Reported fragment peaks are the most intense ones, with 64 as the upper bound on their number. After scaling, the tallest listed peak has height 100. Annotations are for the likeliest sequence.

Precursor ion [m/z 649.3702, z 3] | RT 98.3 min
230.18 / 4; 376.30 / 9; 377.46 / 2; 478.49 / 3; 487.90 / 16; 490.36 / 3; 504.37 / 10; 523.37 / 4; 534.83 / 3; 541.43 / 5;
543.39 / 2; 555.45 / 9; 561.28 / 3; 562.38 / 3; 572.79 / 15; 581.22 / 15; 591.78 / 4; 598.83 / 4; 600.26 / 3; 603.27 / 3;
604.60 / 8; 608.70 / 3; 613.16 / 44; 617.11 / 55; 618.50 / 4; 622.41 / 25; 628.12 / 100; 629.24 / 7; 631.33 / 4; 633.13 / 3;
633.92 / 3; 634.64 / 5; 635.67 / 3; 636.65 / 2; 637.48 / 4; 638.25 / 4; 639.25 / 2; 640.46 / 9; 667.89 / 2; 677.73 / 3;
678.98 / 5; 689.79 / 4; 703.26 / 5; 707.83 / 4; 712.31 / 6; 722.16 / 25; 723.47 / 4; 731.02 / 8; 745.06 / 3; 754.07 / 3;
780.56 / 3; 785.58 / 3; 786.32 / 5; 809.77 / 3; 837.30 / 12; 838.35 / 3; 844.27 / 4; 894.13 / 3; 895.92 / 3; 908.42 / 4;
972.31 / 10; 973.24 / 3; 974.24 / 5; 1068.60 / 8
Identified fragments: y1 = 376.30, y2 = 504.37, y4 = 722.16, y5 = 837.30, y6 = 974.24, y6 2+ = 487.90, b3 = 603.27, b5 = 844.27, b6 = 972.31, b7 2+ = 555.45, b8 2+ = 613.16, y1 isotope = 377.46, y5 isotope = 838.35, b6 isotope = 973.24
Ranked matches:
* [+229.1629]-LM[+15.9949]LQLQHDAFQK[+229.1629] [0.99]
Modifications: a TMT 6/10/11-plex tag on the N-terminus, oxidation on M2 and a TMT 6/10/11-plex tag on K12
Share of listed intensity explained: 28%
Bonds covered: 7 of 11
Species: Homo sapiens
Observed mass: 1945.089 Da
Order not fixed by the main ion series: L1-L3, Q4-L5, A9-F10

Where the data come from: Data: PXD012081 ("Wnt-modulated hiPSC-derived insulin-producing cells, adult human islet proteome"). The sample originates from Homo sapiens. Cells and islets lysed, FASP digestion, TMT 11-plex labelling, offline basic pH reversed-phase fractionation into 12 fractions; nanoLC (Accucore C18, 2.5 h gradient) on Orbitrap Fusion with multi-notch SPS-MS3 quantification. Sample conditions: run type: fraction series; material: hiPSC-derived pancreatic endocrine cells and adult pancreatic islets (mixed in TMT pool); extract: basic pH reversed-phase peptide fraction. Proteins were proteolysed with trypsin. Precursors were fragmented using CID; instrument: Orbitrap Fusion. The fragment scans are low resolution (about ±0.5 m/z).